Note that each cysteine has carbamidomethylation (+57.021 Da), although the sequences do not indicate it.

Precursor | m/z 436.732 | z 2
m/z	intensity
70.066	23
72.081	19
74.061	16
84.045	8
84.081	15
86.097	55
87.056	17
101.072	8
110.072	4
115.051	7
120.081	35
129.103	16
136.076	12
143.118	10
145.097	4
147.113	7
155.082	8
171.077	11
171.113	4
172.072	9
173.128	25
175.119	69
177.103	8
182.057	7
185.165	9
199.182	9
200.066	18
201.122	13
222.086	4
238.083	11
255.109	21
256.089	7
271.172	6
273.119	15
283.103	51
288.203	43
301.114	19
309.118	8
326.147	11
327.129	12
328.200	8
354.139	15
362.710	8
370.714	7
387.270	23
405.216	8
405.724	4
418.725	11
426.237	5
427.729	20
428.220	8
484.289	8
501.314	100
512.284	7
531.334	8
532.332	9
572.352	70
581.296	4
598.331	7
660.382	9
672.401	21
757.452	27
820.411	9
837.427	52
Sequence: (+27.99)-GNTANVIR
Confidence: probable, 90%
Modifications: formylation on the N-terminus | Formula: C35H61N13O13 | Monoisotopic mass: 871.4512 Da | Explained intensity: 54% | Cleavages seen: 6 of 7 | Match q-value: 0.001
Identified fragments:
72.081  imm. V
74.061  imm. T
86.097  imm. L/I
87.056  imm. N
172.072  a2
175.119  y1
182.057  b2-18
200.066  b2
273.119  a3
283.103  b3-18
288.203  y2
301.114  b3
328.200  y6-18^2+
354.139  b4-18
387.270  y3
427.729  precursor-18^2+
428.220  precursor-17^2+
484.289  y4-17
501.314  y4
572.352  y5

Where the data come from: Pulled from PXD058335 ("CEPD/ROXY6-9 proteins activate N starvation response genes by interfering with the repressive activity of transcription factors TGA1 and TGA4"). Sample organism: Arabidopsis thaliana. Conditions of this sample: strain: Col-0; material: root; treatment: biotin 150 µM, 1 h; extract: streptavidin pull-down of biotinylated proteins. Cleaved with trypsin. Instrument = Q Exactive HF. Fragment peaks have been charge-reduced to 1+ wherever their charge could be determined.